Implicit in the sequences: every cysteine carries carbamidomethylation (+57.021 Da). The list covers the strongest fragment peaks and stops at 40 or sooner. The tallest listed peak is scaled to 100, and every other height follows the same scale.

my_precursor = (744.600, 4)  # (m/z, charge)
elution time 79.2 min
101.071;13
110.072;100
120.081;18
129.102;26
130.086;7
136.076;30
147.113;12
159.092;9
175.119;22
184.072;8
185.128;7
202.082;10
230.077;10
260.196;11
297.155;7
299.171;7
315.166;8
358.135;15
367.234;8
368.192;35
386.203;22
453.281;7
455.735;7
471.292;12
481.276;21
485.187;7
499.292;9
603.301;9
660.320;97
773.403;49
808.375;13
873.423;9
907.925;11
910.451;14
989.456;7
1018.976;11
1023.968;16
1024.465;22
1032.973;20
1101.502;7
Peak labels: 175.119 = y1, 603.301 = y5, 660.320 = y6, 773.403 = y7, 455.735 = y8 2+, 230.077 = b2, 358.135 = b3, 808.375 = b13 2+, 907.925 = b15 2+, 989.456 = b16 2+, 1032.973 = b17 2+, 1101.502 = b18 2+, 1023.968 = b17-H2O 2+, 1024.465 = b17-NH3 2+, 202.082 = a2, 101.071 = immonium Q, 110.072 = immonium H, 136.076 = immonium Y, 159.092 = immonium W
Peptide: NDQVYQPLRDRDDAQYSHLGGNWAR with an M+1 precursor
Certainty: fairly confident
Modifications: none; Chemical formula: C127H188N42O42; Intensity explained: 64%; Cleavages seen: 10 of 24; From protein: T-cell surface glycoprotein CD3 delta chain (CD3D, P04234); Protein's organism: Homo sapiens; Neutral mass: 2974.371 Da (M+1 peak)

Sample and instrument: In terms of species, the sample is from Homo sapiens. Proteolytic enzyme: trypsin. MS/MS fragmentation: HCD.